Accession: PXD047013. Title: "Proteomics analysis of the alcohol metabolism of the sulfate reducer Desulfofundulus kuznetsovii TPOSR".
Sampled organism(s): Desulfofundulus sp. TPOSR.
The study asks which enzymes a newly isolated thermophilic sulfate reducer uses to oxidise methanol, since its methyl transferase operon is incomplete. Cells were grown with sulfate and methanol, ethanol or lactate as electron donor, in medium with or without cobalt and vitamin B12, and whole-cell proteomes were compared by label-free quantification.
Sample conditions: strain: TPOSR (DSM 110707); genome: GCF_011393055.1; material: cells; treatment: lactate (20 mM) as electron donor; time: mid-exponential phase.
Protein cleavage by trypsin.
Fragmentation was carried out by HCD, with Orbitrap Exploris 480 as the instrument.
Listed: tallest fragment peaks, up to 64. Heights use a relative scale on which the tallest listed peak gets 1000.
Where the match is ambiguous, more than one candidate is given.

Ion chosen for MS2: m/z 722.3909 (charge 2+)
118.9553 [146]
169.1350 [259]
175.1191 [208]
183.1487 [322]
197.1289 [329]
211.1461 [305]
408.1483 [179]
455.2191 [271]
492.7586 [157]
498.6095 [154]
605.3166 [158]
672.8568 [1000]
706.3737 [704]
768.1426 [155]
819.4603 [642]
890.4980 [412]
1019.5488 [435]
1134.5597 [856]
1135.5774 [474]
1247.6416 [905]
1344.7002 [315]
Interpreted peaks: 672.8568 -> y11++; 1247.6416 -> y10+; 1134.5597 -> y9+; 706.3737 -> y5+; 819.4603 -> y6+; 1019.5488 -> y8+; 890.4980 -> y7+; 197.1289 -> b2+; 183.1487 -> internal PL-CO; 1344.7002 -> y11+; 211.1461 -> internal PL; 455.2191 -> internal PLDE; 169.1350 -> a2+
ID: VPLDEALAM(ox)LWR(me)
P(correct): 25%
Lower-ranked matches: VPLDEALAMLW(ox)R(me) (15%); other (60%)